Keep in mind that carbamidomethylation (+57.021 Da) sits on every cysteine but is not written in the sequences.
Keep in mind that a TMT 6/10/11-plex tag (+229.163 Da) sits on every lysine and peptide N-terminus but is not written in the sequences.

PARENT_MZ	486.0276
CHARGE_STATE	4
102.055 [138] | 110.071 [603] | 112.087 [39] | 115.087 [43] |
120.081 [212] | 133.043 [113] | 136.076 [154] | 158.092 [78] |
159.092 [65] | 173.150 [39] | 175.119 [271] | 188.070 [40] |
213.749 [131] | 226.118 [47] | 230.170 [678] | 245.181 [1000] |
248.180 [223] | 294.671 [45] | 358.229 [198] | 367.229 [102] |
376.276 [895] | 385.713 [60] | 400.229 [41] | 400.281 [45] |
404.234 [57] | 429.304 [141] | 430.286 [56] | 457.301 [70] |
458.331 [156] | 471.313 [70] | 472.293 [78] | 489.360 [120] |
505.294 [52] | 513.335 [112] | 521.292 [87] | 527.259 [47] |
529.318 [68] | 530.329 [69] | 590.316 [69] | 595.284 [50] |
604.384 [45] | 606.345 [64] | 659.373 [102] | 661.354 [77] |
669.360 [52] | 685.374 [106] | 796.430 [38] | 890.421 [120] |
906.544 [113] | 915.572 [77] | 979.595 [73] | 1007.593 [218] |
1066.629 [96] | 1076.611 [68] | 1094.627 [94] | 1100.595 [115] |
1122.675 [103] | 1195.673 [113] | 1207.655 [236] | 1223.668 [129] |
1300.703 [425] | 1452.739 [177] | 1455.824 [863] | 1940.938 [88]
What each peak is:
y1: 376.276
y2: 489.360
y2++: 245.181
y3: 604.384
b1: 358.229
b2: 521.292
b4: 1007.593
b5: 1094.627
b6: 1223.668
b7++: 669.360
b8: 1452.739
b5-H2O: 1076.611
a4: 979.595
a5: 1066.629
a6: 1195.673
imm. E: 102.055
imm. Y: 136.076
tag ion: 230.170
Candidate sequences:
* QYEKSENDLK 99%
Calculated monoisotopic mass: 1940.0823 Da; Matched intensity: 43%; Bond coverage: 8 of 9; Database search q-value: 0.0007; Neutral mass: 1940.081 Da

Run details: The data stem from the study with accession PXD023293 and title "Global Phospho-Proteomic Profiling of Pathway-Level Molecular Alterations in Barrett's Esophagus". The sample comes from Homo sapiens. Experimental condition: material: esophageal biopsy; multiplexed: Barrett's esophagus, paired adjacent normal and non-Barrett's control biopsies. The proteins were cleaved with trypsin. The instrument used was Q Exactive HF-X. Fragment m/z values are singly charged equivalents where a charge could be assigned, and as recorded otherwise.